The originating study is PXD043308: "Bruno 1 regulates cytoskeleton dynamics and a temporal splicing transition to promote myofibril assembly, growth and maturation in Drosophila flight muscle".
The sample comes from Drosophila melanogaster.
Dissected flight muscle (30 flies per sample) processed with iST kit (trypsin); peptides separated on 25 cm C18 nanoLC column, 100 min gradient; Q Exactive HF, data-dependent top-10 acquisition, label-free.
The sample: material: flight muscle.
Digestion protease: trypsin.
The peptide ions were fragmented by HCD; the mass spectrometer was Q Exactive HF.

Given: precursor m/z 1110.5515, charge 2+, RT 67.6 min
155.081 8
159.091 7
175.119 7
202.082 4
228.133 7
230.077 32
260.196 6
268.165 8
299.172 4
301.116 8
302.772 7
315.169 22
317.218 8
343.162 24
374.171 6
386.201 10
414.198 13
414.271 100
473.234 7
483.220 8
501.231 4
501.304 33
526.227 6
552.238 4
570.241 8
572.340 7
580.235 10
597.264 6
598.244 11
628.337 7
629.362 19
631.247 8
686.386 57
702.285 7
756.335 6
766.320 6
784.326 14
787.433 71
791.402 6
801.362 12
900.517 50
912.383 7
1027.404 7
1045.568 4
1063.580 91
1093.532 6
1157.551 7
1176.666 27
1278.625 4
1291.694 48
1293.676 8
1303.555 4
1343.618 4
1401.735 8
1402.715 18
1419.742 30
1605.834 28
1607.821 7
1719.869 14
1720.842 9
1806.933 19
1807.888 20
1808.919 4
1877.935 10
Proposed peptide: DGGIASNWQDIYLTGGASPGIK (99%)
Mods: none
Calculated monoisotopic mass: 2219.0859 Da
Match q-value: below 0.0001
Organism: Drosophila melanogaster
Measured neutral mass: 2219.088 Da
Order not shown by the fragments: D1-G3, I21-K22
Assigned peaks:
y4	414.271
y11	1063.580
y9	787.433
y8	686.386
y10	900.517
y13	1291.694
y5	501.304
b3	230.077
y14	1419.742
y15	1605.834
y12	1176.666
b4	343.162
a4	315.169
y7	629.362
y14-NH3	1402.715
b8-NH3	784.326
y16	1719.869
b5	414.198
b8	801.362
b7-NH3	598.244
a5	386.201
y18	1877.935
y14-H2O	1401.735
internal PGI	268.165
internal PG	155.081
y3	317.218
b6-H2O	483.220
y6	572.340
imm(W)	159.091
b9-NH3	912.383
b10-NH3	1027.404
internal GGI	228.133
a6	473.234
y2	260.196
b7-H2O	597.264
internal GGIA	299.172
b12-NH3	1303.555
a3	202.082
b6	501.231
y11-H2O	1045.568